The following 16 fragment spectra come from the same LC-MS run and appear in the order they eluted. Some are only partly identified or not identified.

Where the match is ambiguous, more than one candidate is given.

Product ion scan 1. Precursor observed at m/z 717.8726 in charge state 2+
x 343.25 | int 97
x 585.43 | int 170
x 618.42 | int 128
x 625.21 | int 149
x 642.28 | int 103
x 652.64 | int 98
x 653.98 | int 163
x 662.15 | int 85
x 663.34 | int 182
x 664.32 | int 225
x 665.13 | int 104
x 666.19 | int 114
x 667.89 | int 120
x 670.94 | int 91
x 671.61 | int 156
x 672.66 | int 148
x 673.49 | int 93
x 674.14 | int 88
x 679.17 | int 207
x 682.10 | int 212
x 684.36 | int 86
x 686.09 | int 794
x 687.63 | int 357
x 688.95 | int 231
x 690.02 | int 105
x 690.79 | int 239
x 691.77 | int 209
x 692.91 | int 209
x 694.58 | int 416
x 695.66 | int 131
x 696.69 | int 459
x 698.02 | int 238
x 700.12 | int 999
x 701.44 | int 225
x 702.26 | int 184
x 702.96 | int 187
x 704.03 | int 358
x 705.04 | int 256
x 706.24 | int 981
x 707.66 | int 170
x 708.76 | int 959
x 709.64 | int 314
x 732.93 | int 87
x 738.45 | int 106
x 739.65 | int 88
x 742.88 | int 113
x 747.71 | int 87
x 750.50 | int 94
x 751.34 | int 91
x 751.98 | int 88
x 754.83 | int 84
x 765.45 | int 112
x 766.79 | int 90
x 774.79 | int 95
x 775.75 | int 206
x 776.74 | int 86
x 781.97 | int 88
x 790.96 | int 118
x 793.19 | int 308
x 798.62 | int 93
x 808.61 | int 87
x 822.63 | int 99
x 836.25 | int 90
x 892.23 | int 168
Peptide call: no peptide assigned

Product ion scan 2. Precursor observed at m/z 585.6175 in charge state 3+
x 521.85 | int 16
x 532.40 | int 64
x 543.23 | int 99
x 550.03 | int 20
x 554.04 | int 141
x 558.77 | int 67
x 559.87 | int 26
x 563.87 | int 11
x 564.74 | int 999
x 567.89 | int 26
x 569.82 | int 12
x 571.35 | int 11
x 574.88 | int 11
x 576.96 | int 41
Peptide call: (+229.16)-ESM(+15.99)QM(+15.99)QVEAERR
ID confidence: 0.60
Other candidates: anything else (0.40)
Peak annotations: nothing assigned

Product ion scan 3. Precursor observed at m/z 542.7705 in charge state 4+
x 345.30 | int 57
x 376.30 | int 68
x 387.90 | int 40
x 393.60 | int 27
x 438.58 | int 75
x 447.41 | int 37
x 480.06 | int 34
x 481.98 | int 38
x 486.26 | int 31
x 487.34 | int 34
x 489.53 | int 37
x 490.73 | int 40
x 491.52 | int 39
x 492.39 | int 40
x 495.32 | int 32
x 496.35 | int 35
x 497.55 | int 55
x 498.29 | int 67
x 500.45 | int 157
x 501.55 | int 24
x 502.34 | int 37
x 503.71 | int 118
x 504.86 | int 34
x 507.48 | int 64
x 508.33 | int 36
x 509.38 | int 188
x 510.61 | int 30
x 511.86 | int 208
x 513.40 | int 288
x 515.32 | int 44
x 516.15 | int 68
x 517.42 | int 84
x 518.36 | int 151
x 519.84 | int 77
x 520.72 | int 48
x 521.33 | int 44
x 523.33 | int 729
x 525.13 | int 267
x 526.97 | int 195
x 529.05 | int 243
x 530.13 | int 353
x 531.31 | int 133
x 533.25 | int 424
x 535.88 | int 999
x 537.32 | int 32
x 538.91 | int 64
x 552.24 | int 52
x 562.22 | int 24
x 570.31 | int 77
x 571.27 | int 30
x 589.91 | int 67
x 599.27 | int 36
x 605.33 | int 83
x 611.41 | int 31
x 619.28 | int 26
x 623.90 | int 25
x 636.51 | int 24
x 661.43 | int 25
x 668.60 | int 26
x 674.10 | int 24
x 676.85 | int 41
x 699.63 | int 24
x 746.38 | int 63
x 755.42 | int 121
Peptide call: unassigned

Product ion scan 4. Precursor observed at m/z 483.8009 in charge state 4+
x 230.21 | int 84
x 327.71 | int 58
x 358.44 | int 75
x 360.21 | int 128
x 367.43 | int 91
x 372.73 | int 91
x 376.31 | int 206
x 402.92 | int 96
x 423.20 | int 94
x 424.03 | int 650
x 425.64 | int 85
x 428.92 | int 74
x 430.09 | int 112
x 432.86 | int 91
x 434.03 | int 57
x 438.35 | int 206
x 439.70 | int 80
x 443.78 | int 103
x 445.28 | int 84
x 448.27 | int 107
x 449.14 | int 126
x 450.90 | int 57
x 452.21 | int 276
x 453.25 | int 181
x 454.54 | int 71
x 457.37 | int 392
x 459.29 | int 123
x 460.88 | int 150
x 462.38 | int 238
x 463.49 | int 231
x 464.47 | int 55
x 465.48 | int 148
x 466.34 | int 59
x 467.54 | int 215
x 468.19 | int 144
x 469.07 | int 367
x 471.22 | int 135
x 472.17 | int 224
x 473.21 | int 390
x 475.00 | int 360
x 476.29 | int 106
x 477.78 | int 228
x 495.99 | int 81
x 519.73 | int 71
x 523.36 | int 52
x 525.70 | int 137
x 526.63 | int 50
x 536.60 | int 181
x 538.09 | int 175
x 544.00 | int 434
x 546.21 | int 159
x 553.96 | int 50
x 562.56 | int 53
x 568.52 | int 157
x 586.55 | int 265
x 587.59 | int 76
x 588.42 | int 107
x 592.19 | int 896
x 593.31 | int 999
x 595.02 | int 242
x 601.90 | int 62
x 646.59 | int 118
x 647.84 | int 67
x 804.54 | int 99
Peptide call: (+229.16)-QRTENIDIK(+229.16)K(+229.16)
ID confidence: 0.65
Other candidates: anything else (0.35)
Peak annotations:
424.03: y3^2+
544.00: b7^2+
595.02: y6^2+
376.31: y1
538.09: y5^2+
372.73: b4^2+
367.43: y2^2+

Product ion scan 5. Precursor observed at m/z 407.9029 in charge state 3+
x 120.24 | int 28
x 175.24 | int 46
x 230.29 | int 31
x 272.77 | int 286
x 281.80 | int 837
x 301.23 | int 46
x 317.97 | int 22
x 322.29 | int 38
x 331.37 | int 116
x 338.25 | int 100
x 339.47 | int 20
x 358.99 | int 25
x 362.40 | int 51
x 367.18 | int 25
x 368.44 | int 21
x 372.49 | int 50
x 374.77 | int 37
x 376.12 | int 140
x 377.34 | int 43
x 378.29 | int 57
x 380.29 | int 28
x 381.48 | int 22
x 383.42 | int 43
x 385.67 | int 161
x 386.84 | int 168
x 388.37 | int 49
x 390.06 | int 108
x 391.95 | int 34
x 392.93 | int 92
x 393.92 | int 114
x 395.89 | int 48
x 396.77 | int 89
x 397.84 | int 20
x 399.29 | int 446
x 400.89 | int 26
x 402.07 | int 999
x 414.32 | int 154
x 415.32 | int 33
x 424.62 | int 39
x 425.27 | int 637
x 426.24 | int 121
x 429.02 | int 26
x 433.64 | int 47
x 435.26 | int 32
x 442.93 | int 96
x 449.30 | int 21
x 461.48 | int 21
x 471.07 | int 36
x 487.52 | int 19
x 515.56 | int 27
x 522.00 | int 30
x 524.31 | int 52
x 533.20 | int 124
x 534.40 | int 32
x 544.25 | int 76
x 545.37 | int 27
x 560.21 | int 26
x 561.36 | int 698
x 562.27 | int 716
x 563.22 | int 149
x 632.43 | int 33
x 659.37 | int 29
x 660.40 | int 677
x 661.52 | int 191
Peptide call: none found

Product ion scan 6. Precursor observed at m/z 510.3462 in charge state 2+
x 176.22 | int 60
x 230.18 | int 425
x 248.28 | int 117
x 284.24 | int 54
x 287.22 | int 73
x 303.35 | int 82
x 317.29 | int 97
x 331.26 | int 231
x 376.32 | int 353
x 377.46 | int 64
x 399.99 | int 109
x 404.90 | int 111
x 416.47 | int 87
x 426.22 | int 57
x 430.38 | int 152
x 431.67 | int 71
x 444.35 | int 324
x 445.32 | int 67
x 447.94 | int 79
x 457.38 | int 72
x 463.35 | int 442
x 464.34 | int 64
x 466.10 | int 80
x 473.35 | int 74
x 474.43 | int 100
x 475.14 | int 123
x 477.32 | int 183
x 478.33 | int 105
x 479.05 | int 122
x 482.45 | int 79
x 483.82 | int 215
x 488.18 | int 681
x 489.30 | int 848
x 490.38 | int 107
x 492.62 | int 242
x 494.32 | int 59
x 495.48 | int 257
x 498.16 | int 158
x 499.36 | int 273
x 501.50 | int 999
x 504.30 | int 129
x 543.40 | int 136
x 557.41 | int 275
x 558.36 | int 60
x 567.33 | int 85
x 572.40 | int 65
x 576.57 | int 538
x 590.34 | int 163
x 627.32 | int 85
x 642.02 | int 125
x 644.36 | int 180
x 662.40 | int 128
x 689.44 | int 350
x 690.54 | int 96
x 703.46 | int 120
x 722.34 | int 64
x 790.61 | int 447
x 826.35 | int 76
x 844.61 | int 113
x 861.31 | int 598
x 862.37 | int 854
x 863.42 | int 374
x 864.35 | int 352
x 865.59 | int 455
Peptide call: unidentified

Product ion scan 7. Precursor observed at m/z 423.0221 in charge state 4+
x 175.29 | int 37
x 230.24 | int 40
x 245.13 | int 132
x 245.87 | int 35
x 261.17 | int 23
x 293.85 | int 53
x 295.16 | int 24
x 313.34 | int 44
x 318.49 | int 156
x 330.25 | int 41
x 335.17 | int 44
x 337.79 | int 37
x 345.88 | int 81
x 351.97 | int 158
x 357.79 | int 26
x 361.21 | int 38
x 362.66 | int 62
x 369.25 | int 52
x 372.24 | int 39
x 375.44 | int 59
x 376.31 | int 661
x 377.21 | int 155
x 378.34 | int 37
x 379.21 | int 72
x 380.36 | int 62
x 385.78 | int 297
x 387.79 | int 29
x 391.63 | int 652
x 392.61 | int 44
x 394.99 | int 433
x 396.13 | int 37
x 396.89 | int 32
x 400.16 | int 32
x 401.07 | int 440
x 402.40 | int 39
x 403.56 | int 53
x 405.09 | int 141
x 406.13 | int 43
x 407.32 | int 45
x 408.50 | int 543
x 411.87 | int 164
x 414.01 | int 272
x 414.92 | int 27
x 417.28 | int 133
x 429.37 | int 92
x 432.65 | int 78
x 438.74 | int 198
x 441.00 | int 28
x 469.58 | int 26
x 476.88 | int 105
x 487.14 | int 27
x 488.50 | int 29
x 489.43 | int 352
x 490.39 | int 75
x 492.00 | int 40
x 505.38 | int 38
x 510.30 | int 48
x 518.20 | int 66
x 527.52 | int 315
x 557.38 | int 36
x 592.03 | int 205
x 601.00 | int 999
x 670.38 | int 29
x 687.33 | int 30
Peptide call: (+229.16)-K(+229.16)HLDTFLK(+229.16)
ID confidence: 0.80
Other candidates: anything else (0.20)
Peak annotations:
601.00: b6^2+
376.31: y1
401.07: b6^3+
489.43: y2
527.52: b5^2+
592.03: b6-18^2+
438.74: b7^3+
351.97: b5^3+
377.21: y1 13C
245.13: y2^2+
476.88: b4^2+
490.39: y2 13C

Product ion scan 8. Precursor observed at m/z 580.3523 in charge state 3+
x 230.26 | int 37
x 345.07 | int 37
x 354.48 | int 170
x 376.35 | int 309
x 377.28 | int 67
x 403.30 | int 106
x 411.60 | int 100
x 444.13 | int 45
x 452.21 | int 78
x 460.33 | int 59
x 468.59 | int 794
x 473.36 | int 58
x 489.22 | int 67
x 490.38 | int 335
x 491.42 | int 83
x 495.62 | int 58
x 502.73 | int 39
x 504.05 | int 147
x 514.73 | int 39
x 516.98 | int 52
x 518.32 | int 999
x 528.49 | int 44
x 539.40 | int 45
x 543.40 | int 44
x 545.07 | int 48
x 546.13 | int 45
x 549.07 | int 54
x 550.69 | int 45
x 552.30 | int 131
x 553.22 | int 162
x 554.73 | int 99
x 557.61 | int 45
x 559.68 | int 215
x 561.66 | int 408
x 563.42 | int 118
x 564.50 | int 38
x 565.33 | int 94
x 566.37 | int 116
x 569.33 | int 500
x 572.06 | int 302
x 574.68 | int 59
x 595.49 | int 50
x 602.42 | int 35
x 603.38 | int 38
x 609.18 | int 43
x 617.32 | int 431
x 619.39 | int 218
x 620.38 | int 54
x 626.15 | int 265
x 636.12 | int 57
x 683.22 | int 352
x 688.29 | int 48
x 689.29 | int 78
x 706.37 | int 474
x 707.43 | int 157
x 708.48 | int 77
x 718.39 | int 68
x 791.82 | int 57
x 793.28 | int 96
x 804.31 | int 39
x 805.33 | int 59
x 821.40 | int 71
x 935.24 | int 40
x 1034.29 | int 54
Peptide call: unassigned

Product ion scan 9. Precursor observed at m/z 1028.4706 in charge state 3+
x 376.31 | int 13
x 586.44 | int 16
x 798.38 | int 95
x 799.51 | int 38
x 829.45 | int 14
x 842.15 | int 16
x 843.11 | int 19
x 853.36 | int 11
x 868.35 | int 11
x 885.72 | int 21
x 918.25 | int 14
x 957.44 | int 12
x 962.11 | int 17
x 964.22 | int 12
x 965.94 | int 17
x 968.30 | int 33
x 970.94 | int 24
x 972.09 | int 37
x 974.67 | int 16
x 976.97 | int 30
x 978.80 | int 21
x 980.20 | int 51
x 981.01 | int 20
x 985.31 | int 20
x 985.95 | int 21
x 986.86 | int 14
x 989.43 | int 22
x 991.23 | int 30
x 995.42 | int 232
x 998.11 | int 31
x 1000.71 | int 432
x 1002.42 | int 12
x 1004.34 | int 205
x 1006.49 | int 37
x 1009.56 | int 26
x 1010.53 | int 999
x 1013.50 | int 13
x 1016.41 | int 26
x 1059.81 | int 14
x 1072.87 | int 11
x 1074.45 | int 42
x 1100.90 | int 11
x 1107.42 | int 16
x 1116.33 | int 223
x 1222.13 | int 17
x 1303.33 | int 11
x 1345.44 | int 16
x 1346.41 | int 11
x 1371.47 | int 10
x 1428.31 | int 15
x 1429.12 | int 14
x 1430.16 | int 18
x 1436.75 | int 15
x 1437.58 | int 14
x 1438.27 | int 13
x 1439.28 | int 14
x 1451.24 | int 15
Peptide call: unknown

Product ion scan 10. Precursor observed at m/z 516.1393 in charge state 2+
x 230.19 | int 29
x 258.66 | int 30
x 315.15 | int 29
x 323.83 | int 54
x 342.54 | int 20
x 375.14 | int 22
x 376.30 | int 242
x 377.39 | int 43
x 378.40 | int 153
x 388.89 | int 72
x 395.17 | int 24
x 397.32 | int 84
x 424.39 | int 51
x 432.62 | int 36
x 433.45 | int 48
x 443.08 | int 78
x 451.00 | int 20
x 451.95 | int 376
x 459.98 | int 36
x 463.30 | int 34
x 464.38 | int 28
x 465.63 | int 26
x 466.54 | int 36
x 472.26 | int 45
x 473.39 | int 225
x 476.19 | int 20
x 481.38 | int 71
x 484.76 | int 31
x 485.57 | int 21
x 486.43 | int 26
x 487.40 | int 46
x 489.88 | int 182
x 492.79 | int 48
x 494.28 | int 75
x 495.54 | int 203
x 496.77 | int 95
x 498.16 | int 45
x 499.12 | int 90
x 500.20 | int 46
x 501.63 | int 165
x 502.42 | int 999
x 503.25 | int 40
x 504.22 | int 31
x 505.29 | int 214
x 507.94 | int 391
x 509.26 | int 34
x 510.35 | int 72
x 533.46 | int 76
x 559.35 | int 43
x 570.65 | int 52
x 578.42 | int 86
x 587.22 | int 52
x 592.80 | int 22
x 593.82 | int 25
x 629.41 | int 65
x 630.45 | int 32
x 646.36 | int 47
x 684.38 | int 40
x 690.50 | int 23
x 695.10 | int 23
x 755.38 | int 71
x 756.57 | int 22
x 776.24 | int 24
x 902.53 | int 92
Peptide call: no reliable match

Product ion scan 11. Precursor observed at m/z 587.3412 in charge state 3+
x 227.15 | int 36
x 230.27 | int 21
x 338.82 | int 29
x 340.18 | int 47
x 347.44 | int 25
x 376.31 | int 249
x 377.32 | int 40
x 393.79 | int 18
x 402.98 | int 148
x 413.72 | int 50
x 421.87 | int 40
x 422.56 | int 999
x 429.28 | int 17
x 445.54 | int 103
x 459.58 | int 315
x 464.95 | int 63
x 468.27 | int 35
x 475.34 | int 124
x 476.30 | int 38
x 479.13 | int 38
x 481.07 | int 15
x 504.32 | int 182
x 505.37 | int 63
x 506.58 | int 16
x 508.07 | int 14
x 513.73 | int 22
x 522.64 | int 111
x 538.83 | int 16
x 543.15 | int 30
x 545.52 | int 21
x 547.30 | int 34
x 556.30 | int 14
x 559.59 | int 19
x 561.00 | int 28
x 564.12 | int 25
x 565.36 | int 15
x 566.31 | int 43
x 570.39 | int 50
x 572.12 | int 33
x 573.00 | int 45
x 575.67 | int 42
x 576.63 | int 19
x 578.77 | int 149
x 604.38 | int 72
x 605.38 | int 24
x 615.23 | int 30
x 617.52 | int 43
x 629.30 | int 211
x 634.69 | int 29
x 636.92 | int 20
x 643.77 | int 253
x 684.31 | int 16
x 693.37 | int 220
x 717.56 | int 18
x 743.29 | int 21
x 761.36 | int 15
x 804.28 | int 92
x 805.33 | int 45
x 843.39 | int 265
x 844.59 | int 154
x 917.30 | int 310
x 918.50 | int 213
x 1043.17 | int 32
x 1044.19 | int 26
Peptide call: (+229.16)-AVM(+15.99)EQIPEIQK(+229.16)
ID confidence: 0.40
Other candidates: (+229.16)-PFC(+57.02)AVLPEIQK(+229.16) (0.25); anything else (0.35)
More than one peptide fits the precursor and some of the fragments.
Peak annotations for the first candidate:
422.56: y5^2+
459.58: b6^2+
917.30: b6
843.39: y5
376.31: y1
629.30: b9^2+
504.32: y2
402.98: b5^2+
804.28: b5
505.37: y2 13C
805.33: b5 13C
377.32: y1 13C
547.30: b3

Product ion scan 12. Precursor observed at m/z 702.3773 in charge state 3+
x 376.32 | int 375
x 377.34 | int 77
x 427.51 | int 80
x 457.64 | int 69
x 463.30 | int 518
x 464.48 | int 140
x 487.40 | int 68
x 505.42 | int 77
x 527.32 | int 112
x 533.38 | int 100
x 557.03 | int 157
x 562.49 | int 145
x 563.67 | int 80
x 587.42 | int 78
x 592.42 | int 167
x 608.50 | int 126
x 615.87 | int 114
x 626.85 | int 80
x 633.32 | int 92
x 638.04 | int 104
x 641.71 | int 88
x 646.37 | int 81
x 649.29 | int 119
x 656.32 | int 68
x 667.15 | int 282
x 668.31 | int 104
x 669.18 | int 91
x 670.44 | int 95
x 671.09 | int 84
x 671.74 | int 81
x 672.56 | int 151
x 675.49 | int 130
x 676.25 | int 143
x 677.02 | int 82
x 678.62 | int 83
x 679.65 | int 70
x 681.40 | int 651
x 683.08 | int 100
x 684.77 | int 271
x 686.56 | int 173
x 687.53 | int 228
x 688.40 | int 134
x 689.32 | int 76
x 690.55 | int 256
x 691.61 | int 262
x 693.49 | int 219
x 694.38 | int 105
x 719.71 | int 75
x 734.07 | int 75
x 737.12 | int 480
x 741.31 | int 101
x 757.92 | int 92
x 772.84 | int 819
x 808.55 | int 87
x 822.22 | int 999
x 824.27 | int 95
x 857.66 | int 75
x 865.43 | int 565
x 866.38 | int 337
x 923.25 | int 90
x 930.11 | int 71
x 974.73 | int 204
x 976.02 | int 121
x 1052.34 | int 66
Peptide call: (+229.16)-AADPPELEYQEAVSK(+229.16)
ID confidence: 0.90
Precursor mass error: +0.3 ppm
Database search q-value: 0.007
Species: Homo sapiens
Peak annotations:
822.22: b13^2+
772.84: b12^2+
681.40: b5
865.43: b14^2+
463.30: y2
737.12: b11^2+
376.32: y1
672.56: b10^2+
562.49: y3
464.48: y2 13C
608.50: b9^2+
633.32: y4
377.34: y1 13C
487.40: b3

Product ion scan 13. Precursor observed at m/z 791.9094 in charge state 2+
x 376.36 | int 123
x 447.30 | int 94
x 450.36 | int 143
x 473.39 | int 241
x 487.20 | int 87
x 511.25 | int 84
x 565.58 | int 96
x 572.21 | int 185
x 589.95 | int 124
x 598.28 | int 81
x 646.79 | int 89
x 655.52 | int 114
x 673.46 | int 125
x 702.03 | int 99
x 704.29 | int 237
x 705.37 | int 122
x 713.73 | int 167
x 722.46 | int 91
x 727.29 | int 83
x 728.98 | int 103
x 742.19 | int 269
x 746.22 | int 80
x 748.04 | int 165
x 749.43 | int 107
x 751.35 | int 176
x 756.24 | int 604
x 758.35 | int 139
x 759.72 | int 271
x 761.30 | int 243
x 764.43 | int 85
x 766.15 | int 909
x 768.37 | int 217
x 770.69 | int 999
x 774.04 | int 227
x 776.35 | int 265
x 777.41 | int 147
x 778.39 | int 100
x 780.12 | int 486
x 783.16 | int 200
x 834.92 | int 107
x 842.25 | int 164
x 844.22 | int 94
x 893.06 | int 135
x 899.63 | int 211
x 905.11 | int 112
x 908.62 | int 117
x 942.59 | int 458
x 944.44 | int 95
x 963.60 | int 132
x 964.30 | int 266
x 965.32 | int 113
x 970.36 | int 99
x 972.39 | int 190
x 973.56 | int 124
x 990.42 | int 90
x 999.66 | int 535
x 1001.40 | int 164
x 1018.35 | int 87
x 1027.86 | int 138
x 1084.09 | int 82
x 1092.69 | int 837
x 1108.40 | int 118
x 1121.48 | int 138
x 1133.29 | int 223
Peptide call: (+229.16)-NMSLTLEDFQR
ID confidence: 0.90
Precursor mass error: +1.2 ppm
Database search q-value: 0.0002
Species: Homo sapiens
Peak annotations:
776.35: b5
783.16: parent-18^2+
777.41: b5 13C
450.36: y3
758.35: b5-18
1108.40: y9
908.62: y7
447.30: a2

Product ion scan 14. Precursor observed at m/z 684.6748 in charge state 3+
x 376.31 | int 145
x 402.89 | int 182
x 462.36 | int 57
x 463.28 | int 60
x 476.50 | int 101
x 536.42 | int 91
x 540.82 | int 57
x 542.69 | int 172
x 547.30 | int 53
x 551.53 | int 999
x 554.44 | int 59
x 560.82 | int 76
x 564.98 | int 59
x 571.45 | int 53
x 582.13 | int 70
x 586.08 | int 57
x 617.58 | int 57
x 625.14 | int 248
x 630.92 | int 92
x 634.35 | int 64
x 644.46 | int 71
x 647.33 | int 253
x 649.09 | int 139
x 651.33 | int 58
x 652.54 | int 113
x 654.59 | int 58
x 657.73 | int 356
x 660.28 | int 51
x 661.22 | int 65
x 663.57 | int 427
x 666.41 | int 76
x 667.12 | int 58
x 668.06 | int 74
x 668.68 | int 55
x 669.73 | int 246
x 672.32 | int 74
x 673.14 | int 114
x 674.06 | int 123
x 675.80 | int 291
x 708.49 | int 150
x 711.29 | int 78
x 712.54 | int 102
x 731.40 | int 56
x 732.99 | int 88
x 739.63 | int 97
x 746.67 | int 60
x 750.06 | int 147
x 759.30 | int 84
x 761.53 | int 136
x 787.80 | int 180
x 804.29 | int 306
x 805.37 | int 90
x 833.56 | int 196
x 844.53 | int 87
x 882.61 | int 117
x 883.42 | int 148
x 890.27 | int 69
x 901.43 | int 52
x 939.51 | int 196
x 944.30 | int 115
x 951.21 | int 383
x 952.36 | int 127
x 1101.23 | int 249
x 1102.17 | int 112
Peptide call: (+229.16)-AIQDM(+15.99)FPNMDQEVIR
ID confidence: 0.99
Precursor mass error: +0.3 ppm
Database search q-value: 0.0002
Species: Homo sapiens
Peak annotations:
551.53: y9^2+
951.21: b6
804.29: b5
647.33: b9^2+
625.14: y10^2+
833.56: b12^2+
939.51: b14^2+
952.36: b6 13C
805.37: b5 13C
759.30: y6
644.46: y5
890.27: y7

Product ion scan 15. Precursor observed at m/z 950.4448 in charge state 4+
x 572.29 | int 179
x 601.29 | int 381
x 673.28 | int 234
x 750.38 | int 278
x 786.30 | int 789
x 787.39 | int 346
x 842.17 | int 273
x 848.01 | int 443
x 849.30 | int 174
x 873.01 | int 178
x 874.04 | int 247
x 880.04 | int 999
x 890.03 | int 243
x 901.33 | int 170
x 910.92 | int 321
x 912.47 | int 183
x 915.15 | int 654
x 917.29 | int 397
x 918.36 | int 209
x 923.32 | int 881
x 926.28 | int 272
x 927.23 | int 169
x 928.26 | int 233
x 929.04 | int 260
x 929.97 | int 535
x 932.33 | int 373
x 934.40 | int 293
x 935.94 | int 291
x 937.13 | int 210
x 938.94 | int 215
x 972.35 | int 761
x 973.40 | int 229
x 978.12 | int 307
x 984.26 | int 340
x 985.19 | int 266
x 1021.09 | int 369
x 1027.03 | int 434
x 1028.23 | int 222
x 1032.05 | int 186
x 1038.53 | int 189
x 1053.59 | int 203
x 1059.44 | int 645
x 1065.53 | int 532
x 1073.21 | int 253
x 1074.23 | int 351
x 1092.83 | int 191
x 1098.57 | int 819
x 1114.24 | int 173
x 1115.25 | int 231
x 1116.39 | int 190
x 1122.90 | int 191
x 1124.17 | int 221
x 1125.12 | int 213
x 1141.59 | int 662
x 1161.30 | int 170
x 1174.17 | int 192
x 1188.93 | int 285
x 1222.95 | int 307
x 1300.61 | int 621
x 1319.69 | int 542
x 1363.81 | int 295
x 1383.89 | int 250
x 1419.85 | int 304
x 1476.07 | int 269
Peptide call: no reliable match

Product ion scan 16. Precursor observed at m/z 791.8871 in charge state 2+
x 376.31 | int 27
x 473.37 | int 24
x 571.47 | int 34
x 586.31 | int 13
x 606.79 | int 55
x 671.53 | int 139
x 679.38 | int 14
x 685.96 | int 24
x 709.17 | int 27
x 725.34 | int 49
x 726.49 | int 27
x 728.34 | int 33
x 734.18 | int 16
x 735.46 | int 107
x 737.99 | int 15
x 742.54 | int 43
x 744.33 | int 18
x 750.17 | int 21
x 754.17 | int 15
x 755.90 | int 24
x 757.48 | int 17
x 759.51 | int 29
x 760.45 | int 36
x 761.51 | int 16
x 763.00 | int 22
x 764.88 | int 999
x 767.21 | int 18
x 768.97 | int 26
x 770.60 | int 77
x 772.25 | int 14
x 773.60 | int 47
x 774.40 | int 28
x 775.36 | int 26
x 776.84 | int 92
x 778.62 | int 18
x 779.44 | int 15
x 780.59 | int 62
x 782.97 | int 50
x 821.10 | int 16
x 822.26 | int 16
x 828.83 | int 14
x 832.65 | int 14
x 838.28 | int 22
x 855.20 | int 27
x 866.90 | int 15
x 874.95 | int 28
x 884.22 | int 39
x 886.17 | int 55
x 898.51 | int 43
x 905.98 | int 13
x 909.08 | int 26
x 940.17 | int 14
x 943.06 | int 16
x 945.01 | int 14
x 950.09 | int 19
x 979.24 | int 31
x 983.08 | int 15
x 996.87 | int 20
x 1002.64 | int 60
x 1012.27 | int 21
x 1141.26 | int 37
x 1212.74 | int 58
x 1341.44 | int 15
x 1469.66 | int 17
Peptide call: none found

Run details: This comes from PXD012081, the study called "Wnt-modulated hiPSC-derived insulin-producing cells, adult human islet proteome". Sample species: Homo sapiens. Conditions of this sample: run type: fraction series; material: hiPSC-derived pancreatic endocrine cells and adult pancreatic islets (mixed in TMT pool); extract: basic pH reversed-phase peptide fraction. Enzyme: trypsin. Fragmentation: CID; instrument: Orbitrap Fusion. The fragment scans are low resolution (about ±0.5 m/z).